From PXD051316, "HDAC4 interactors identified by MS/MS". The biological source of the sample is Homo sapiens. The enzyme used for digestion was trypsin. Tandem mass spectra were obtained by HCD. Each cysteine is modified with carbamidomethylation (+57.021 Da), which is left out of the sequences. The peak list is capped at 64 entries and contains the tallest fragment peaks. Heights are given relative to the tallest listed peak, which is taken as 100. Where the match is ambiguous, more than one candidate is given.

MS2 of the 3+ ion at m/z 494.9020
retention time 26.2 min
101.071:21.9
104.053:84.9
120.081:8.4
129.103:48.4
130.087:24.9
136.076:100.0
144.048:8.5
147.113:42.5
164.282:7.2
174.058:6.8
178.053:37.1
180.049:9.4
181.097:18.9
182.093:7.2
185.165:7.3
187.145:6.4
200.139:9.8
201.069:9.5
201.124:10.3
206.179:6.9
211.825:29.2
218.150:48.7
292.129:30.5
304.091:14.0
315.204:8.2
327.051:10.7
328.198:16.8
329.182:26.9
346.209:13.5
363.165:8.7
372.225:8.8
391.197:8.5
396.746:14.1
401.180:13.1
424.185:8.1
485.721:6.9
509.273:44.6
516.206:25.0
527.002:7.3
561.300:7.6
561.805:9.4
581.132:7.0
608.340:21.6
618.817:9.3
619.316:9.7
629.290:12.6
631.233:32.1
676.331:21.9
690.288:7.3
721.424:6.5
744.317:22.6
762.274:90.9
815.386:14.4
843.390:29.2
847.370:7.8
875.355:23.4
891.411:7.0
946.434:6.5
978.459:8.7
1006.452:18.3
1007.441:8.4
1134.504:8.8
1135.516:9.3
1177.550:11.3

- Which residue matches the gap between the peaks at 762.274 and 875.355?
  With a residue mass of 113.084, leucine or isoleucine (L/I) matches the gap of 113.081.

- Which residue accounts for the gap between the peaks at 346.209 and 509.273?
  A residue mass of 163.063, that of tyrosine (Y), matches the observed gap of 163.064.

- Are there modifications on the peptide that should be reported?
  Negative.

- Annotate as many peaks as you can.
  y1 +K 147.113, y2 +A 218.150, y3 +Q 346.209, y4 +Y 509.273, y5 +V 608.340, y6 +L 721.424, y9^2 +RED 561.300, y10^2 +D 618.817, y11^2 +D 676.331, b6 762.274, b7 +L 875.355, y1-H2O 129.103, y1-NH3 130.087, y2-H2O 200.139, y2-NH3 201.124, y3-H2O 328.198, y3-NH3 329.182, internal YQ 292.129, internal YQA 363.165, internal VYQ 391.197, internal DRE 401.180, internal DDRE 516.206, Q immonium 101.071, M immonium 104.053, Y immonium 136.076, y9^2+i 561.805, y10^2+i 619.316

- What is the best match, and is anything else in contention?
  MDDREDLVYQAK
Reliability: secure, 99%
Also possible: -

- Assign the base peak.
  The peak at m/z 136.076 belongs to Y immonium, i.e. the immonium ion of tyrosine.

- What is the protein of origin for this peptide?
  14-3-3 protein epsilon (YWHAE, P62258), residues 1 to 12.

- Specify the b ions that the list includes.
  b6 and b7.

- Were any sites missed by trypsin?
  1 missed: after R4.